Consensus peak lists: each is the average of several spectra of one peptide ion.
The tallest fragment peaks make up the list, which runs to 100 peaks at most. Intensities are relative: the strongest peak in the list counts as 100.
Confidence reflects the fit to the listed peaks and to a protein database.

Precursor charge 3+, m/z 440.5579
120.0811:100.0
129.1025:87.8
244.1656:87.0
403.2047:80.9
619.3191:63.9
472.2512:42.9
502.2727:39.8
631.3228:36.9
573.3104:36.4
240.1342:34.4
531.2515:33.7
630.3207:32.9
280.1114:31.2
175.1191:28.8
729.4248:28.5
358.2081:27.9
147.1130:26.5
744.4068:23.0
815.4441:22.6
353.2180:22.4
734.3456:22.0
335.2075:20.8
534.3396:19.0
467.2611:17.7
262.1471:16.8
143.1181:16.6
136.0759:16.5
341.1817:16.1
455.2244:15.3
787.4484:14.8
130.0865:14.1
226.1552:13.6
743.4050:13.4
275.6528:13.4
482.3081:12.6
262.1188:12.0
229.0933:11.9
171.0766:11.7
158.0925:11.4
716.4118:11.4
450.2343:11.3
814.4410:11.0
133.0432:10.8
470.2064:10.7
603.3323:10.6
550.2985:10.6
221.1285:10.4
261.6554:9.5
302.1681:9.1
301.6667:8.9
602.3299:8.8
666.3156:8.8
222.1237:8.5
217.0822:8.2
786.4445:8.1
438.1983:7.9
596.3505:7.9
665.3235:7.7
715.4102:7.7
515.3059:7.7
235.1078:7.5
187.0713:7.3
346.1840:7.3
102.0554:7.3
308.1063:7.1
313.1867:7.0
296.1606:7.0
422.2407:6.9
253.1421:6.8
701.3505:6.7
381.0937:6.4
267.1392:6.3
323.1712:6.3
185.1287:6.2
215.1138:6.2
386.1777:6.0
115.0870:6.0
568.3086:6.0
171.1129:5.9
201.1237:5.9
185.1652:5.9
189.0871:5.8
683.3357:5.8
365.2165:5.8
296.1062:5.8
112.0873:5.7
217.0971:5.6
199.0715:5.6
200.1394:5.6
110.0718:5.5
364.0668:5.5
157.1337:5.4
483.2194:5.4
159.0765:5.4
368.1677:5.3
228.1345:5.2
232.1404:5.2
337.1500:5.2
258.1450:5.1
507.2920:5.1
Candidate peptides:
  EKLNTDFNNPK (0.99)
Modified residues: none; Explained intensity: 39%; Order not shown by the fragments: E1-K2, L3-T5
Matched peaks: a1 at 102.0554, imm(F) at 120.0811, y1-H2O at 129.1025, y1-NH3 at 130.0865, y1 at 147.1130, y2-H2O at 226.1552, b2-H2O at 240.1342, y2 at 244.1656, b2 at 258.1450, y3-NH3 at 341.1817, b3-H2O at 353.2180, y3 at 358.2081, y4-NH3 at 455.2244, b4-H2O at 467.2611, y4 at 472.2512, b5-H2O at 568.3086, y5 at 619.3191, b6-H2O at 683.3357, b6 at 701.3505, y6 at 734.3456

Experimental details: organism=Escherichia coli. The spectra were recorded with HCD fragmentation.